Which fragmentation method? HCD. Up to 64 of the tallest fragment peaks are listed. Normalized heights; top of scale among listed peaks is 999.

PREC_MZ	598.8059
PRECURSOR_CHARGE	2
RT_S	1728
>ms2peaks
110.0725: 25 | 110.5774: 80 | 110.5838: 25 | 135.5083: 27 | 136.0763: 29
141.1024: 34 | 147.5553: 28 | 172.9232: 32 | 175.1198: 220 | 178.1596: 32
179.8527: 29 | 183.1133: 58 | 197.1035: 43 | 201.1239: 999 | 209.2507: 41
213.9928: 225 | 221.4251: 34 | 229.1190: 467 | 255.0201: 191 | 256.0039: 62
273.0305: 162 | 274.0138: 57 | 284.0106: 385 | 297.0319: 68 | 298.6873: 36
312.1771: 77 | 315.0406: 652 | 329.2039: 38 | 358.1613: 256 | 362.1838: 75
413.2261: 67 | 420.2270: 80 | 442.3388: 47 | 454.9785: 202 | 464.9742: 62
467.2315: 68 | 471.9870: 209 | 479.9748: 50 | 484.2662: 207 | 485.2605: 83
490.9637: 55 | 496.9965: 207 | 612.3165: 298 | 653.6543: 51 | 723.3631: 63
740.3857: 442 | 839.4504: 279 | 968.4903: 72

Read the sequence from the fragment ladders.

Precursor at m/z 598.8059 and 2+, hence neutral mass 1195.597 Da.

For the y series, read from the C-terminus and start from water plus a proton (19.018):
y1 175.1198: +156.1020 = R
y2 312.1771: +137.0573 = H
y3 413.2261: +101.0490 = T
y4 484.2662: +71.0401 = A
y5 612.3165: +128.0503 = Q
y6 740.3857: +128.0692 = Q
y7 839.4504: +99.0647 = V
y8 968.4903: +129.0399 = E
Delta (MH+ - last y): 228.11 = a gap (could be D + L/I, or E + V, in either order)

From the N-terminus, the b series, with one proton (1.007) as its origin:
b2 229.1190: +228.1117 = a gap (could be D + L/I, or E + V, or M + P, in either order)
b3 358.1613: +129.0423 = E

Partial sequence: [gap 228.1117]EVQQATHR.

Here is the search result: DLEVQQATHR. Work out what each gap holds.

228.1117 = DL (calculated 228.111)
Its calculated mass is 1195.595 Da, and the precursor gives 1195.597.

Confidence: 99%
Ion assignments:
imm(H): 110.0725
y1: 175.1198
a2: 201.1239
b2: 229.1190
y2: 312.1771
b3: 358.1613
y6-NH3 2+: 362.1838
y3: 413.2261
y7 2+: 420.2270
y4-NH3: 467.2315
y4: 484.2662
y5: 612.3165
y6-NH3: 723.3631
y6: 740.3857
y7: 839.4504
y8: 968.4903